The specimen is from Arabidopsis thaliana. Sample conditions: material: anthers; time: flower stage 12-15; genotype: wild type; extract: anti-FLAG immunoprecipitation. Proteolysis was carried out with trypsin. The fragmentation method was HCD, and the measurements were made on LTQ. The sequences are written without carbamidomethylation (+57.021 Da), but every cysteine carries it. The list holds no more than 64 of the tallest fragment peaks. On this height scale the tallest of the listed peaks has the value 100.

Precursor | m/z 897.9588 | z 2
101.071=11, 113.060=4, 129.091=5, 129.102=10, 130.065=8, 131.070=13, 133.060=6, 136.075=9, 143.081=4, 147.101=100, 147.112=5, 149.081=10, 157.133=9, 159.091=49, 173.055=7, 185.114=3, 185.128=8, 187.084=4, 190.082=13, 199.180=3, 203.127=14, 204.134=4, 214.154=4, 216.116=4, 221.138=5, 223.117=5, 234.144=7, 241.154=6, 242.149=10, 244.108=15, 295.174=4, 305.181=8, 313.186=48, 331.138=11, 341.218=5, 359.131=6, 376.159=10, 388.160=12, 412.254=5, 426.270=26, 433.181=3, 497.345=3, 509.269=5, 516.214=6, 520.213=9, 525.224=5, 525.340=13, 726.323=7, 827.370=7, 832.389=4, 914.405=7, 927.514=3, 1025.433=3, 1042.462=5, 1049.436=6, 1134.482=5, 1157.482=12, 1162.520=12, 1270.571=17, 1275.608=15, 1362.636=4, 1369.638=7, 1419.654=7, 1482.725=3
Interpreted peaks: 147.11 = y1 +K; 234.14 = y2 +S; 305.18 = y3 +A; 509.27 = y5 +GF; 726.32 = y7 +GC; 827.37 = y8 +T; 914.41 = y9 +S; 1042.46 = y10 +Q; 1157.48 = y11 +D; 1270.57 = y12 +L; 1369.64 = y13 +V; 1482.73 = y14 +L; 185.13 = b2 +AI; 313.19 = b3 +Q; 426.27 = b4 +L; 525.34 = b5 +V; 129.10 = y1-H2O; 1025.43 = y10-NH3; 295.17 = b3-H2O; 157.13 = a2; 497.35 = a5; 341.22 = internal QLV; 101.07 = imm Q
Candidate: AIQLVLDQSTGCGFASK [confident]
Modifications: only the fixed ones; Chemical formula: C77H127N21O26S; Precursor error: +2.7 ppm; Explained intensity: 35%; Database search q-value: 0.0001; Neutral mass: 1793.903 Da; Residues the ladder does not order: A1-I2, G11-C12, G13-F14